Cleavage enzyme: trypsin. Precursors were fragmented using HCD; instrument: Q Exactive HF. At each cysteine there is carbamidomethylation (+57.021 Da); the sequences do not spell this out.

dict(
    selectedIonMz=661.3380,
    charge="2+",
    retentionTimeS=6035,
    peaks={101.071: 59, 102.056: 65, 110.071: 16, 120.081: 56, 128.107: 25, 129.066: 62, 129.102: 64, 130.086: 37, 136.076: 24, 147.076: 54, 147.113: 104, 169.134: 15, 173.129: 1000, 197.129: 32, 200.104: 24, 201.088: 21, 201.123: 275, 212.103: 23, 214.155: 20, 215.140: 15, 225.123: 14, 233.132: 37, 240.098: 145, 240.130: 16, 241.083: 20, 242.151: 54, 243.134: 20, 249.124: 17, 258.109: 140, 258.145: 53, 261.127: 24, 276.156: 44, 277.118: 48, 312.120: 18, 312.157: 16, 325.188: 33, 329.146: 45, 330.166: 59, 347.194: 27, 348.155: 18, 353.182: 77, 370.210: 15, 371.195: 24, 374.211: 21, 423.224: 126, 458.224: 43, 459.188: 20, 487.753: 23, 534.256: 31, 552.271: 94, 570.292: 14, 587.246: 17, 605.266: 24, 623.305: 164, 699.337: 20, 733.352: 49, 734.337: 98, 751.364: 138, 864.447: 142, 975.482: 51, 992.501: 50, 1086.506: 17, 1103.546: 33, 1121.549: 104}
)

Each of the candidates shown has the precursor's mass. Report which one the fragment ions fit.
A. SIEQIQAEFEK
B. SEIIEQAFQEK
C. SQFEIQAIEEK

Select A (SIEQIQAEFEK). Ion matches (b and y): 13 for A, 4 for B and 3 for C.

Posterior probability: 99%
Fragment matches:
mz,ion
147.113,y1
276.156,y2
423.224,y3
552.271,y4
623.305,y5
312.157,y5++
751.364,y6
864.447,y7
992.501,y8
1121.549,y9
201.123,b2
330.166,b3
458.224,b4
129.102,y1-H2O
130.086,y1-NH3
258.145,y2-H2O
534.256,y4-H2O
733.352,y6-H2O
734.337,y6-NH3
975.482,y8-NH3
487.753,y8-H2O++
1103.546,y9-H2O
173.129,a2
200.104,int QA
201.088,int AE
214.155,int QI-CO
215.140,int IE-CO
225.123,int IE-H2O
240.098,int EQ-H2O
242.151,int QI
243.134,int IE
249.124,int EF-CO
258.109,int EQ
277.118,int EF
329.146,int QAE
348.155,int AEF
353.182,int IEQ-H2O
370.210,int QIQ
371.195,int IEQ
101.071,immonium Q
102.056,immonium E
120.081,immonium F